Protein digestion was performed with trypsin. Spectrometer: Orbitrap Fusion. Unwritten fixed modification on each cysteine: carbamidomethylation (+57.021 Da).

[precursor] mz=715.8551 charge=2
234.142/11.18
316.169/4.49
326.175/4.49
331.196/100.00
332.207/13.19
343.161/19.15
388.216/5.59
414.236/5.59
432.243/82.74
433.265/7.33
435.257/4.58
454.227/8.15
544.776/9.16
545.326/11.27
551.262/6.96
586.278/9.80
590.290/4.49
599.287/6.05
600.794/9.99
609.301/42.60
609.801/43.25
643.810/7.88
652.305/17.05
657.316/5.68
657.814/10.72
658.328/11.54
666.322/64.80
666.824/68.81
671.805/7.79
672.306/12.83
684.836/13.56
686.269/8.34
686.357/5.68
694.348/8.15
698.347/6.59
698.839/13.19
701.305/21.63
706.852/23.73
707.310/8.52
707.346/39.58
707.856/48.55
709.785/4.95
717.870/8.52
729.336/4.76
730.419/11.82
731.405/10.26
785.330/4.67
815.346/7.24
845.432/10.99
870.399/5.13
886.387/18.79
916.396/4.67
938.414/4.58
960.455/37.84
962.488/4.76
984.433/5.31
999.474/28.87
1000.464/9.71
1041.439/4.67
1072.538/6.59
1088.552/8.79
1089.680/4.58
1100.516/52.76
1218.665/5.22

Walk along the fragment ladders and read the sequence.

Converting the precursor at m/z 715.8551 (2+) to neutral mass gives 1429.696 Da.

y ions, from the C-terminus, starting at water plus a proton (19.018):
y2 234.142: +215.124 = a gap (could be K + S, in either order)
y3 331.196: +97.054 = P
y4 432.243: +101.047 = T
y5 545.326: +113.083 = L/I
y? 845.432: +300.106 = a gap (could be H + Y, or N + W, in either order)
y? 960.455: +115.023 = D
y? 1088.552: +128.097 = K
Spacing between the final y ion and MH+: 342.15 = a gap that this step does not resolve

b ladder (N-terminus first), start = proton (1.007):
b? 343.161: +342.154 = a gap that this step does not resolve
b? 586.278: +243.117 = a gap (could be D + K, or G + W, or R + S, in either order)
b? 701.305: +115.027 = D
b? 815.346: +114.041 = N
b? 886.387: +71.041 = A
b? 999.474: +113.087 = L/I
b? 1100.516: +101.042 = T
From the last b ion to the whole peptide (MH+ - H2O): 312.18 = a gap that this step does not resolve

The steps fix <342.154>KDDNALTP<215.124>, where a mass stands for residues that they leave open. L = Leu or Ile.

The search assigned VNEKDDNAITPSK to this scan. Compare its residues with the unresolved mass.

- VNE: calculated 342.154, observed 342.154
- SK: calculated 215.127, observed 215.124
Peptide mass: 1429.705 Da (calculated).

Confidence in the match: 99%
What each peak is:
- 234.14: y2+
- 331.20: y3+
- 432.24: y4+
- 545.33: y5+
- 845.43: y8+
- 960.46: y9+
- 1088.55: y10+
- 544.78: y10++
- 609.30: y11++
- 666.32: y12++
- 343.16: b3+
- 586.28: b5+
- 701.31: b6+
- 815.35: b7+
- 886.39: b8+
- 999.47: b9+
- 1100.52: b10+
- 599.29: b11++
- 414.24: y4-H2O+
- 600.79: y11-NH3++
- 657.32: y12-H2O++
- 657.81: y12-NH3++
- 454.23: b4-NH3+
- 590.29: b11-H2O++
- 706.85: prec-H2O++
- 707.35: prec-NH3++
- 609.80: y11++ iso1
- 666.82: y12++ iso1